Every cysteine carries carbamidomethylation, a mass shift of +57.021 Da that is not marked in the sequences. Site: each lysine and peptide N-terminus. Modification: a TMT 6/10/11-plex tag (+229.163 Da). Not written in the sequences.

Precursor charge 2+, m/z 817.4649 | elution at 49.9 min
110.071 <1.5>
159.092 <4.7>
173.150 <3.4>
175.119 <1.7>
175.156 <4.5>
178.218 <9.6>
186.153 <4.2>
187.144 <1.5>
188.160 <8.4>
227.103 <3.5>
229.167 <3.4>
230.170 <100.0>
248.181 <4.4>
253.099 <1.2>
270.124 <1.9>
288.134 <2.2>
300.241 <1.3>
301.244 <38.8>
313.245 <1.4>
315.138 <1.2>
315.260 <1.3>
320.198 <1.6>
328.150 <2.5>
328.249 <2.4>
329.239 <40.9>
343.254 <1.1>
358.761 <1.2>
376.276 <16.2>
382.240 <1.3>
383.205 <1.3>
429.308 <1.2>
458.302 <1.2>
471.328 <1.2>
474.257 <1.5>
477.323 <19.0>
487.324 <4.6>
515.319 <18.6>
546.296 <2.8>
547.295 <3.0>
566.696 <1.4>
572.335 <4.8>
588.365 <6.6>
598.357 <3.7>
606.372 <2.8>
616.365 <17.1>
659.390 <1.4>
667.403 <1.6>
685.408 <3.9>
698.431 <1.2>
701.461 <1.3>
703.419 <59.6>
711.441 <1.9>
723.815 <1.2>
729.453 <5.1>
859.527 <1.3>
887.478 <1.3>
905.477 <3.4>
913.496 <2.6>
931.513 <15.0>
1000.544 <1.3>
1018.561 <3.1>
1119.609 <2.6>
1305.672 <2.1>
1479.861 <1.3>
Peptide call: VWTLSDPETK (almost certain, 99%)
Calculated monoisotopic mass: 1632.9129 Da
Error: +1.5 ppm
Matched intensity: 81%
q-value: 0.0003
Source protein: WD repeat-containing protein 1 (Wdr1, O88342)
Position in protein: 558-567
Peptide ends: one end was not made by the enzyme
Stretches of unproven order: S5-D6
Peak annotations:
110.071 <1.5> ?
159.092 <4.7> imm(W)
173.150 <3.4> ?
175.119 <1.7> ?
175.156 <4.5> ?
178.218 <9.6> ?
186.153 <4.2> ?
187.144 <1.5> ?
188.160 <8.4> ?
227.103 <3.5> int PE
229.167 <3.4> ?
230.170 <100.0> cleaved tag
248.181 <4.4> ?
253.099 <1.2> ?
270.124 <1.9> int WT-H2O
288.134 <2.2> int WT
300.241 <1.3> ?
301.244 <38.8> a1
313.245 <1.4> ?
315.138 <1.2> ?
315.260 <1.3> ?
320.198 <1.6> ?
328.150 <2.5> int PET
328.249 <2.4> ?
329.239 <40.9> b1
343.254 <1.1> ?
358.761 <1.2> ?
376.276 <16.2> y1
382.240 <1.3> ?
383.205 <1.3> ?
429.308 <1.2> ?
458.302 <1.2> ?
471.328 <1.2> ?
474.257 <1.5> ?
477.323 <19.0> y2
487.324 <4.6> a2
515.319 <18.6> b2
546.296 <2.8> ?
547.295 <3.0> ?
566.696 <1.4> ?
572.335 <4.8> ?
588.365 <6.6> a3
598.357 <3.7> b3-H2O
606.372 <2.8> y3
616.365 <17.1> b3
659.390 <1.4> ?
667.403 <1.6> ?
685.408 <3.9> y4-H2O
698.431 <1.2> ?
701.461 <1.3> ?
703.419 <59.6> y4
711.441 <1.9> b4-H2O
723.815 <1.2> ?
729.453 <5.1> b4
859.527 <1.3> ?
887.478 <1.3> ?
905.477 <3.4> y6
913.496 <2.6> b6-H2O
931.513 <15.0> b6
1000.544 <1.3> y7-H2O
1018.561 <3.1> y7
1119.609 <2.6> y8
1305.672 <2.1> ?
1479.861 <1.3> ?

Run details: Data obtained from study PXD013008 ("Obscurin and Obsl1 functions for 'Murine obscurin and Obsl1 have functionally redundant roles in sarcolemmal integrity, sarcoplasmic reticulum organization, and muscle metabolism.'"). The sample was sourced from Mus musculus. Recorded for this sample: run type: fraction series; material: soleus muscle. The protease used was trypsin. Fragmentation was carried out by HCD, with LTQ Orbitrap Elite as the instrument.